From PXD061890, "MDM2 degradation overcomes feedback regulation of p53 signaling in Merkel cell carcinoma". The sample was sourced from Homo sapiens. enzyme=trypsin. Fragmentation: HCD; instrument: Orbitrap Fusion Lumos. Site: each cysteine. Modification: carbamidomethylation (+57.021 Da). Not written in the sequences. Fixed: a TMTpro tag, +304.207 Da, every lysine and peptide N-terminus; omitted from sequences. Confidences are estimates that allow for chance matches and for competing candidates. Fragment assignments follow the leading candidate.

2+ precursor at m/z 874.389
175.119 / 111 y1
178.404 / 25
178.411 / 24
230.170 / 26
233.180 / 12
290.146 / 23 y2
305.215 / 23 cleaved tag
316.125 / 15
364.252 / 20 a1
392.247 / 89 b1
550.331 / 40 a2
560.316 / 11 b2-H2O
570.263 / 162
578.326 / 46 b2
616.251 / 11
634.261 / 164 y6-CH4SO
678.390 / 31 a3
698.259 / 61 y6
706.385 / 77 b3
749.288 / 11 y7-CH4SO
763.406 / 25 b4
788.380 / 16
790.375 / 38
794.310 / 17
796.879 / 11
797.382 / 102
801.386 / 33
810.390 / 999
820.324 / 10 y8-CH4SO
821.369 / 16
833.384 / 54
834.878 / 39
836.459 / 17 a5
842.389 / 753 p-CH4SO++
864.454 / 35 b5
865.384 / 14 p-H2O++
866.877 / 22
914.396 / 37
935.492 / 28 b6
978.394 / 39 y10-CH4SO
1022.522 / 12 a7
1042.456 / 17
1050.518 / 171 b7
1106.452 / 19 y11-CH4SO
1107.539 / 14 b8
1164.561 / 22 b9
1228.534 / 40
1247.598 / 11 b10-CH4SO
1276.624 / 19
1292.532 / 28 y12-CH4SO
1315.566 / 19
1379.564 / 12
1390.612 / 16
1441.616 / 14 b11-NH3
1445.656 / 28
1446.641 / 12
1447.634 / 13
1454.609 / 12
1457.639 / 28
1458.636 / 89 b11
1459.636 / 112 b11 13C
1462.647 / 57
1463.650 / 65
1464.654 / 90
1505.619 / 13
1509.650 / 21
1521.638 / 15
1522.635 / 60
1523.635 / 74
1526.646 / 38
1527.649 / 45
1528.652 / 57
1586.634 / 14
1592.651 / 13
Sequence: SWQGTADGGM[Oxidation]M[Oxidation]DR
Match confidence: 99%
Modified residues: oxidation on M10 and oxidation on M11; Monoisotopic mass: 1746.7626 Da; Intensity explained: 47%; Backbone bonds with an ion: 11 of 12; From protein: Scaffold attachment factor B1 (SAFB, Q15424); Location: 832-844; Organism: Homo sapiens; Observed mass: 1746.763 Da